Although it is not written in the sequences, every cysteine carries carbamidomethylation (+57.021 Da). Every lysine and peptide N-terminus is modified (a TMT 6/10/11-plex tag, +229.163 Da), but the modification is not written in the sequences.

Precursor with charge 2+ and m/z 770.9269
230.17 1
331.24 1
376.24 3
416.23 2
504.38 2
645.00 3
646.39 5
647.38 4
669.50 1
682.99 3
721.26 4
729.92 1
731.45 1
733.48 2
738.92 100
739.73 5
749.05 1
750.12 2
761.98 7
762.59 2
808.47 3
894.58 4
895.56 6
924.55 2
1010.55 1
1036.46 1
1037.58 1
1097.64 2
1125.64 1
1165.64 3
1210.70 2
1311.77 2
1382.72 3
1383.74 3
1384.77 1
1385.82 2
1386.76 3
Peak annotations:
y1 376.24
b2 416.23
b5 721.26
y4 733.48
p-H2O²⁺ 761.98
b6 808.47
b9 1165.64
Interpretation: GEFSASPM(+15.99)LK, 80% / TSTTLSSEEK, 10%
Different peptides fit this precursor.
Precursor neutral mass: 1539.839 Da

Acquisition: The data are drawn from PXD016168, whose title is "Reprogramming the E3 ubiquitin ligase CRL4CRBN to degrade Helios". Derived from Homo sapiens. Sample details: run type: fraction series; strain: Jurkat; material: cells; health: T-cell acute lymphoblastic leukemia cell line; time: 4 hours; tmt channels: vehicle (DMSO) x3, ALV1 1 µM, ALV2 1 µM; fraction: 7. Protein digestion was performed with trypsin. Recorded with CID fragmentation (instrument: Orbitrap Fusion Lumos). MS2 resolution: low (0.5 m/z tolerance).